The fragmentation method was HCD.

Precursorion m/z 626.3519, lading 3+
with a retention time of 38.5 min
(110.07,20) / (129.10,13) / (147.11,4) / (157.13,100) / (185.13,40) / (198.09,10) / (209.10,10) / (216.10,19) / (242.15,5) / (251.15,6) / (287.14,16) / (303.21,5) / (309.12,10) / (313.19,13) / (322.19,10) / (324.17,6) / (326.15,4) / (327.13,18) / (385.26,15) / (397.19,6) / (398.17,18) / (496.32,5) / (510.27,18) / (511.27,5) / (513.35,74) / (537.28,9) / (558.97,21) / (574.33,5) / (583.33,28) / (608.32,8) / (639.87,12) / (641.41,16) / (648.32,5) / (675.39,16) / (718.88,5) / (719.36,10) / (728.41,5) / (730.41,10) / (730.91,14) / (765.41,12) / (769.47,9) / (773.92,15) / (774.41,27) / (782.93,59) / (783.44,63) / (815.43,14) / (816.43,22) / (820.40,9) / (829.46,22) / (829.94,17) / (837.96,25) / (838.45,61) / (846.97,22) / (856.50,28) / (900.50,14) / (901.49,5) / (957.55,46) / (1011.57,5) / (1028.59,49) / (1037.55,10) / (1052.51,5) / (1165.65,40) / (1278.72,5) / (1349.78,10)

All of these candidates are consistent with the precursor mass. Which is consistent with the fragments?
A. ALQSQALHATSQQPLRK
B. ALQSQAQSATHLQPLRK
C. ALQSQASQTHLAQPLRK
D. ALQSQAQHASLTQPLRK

Answer: A
Counting the matched b and y ions gives 16 for A, 12 for B, 13 for C and 12 for D.

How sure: 99%
Assigned peaks: H immonium at 110.07; y1-H2O at 129.10; y1 at 147.11; a2 at 157.13; b2 at 185.13; internal QS-H2O at 198.09; internal HA at 209.10; internal QS at 216.10; internal LQ at 242.15; internal LH at 251.15; internal SQA at 287.14; y2 at 303.21; b3 at 313.19; internal ALH at 322.19; internal HATS at 397.19; y4-NH3 at 496.32; b5-H2O at 510.27; y4 at 513.35; y10-H2O^2 at 574.33; y10^2 at 583.33; y11^2 at 639.87; y5 at 641.41; y12^2 at 675.39; y13-H2O^2 at 730.41; y13-NH3^2 at 730.91; y6 at 769.47; y14-H2O^2 at 773.92; y14^2 at 782.93; y14^2 M+1 at 783.44; y15-H2O^2 at 837.96; y15-NH3^2 at 838.45; y15^2 at 846.97; y7 at 856.50; y8 at 957.55; y9-NH3 at 1011.57; y9 at 1028.59; y10 at 1165.65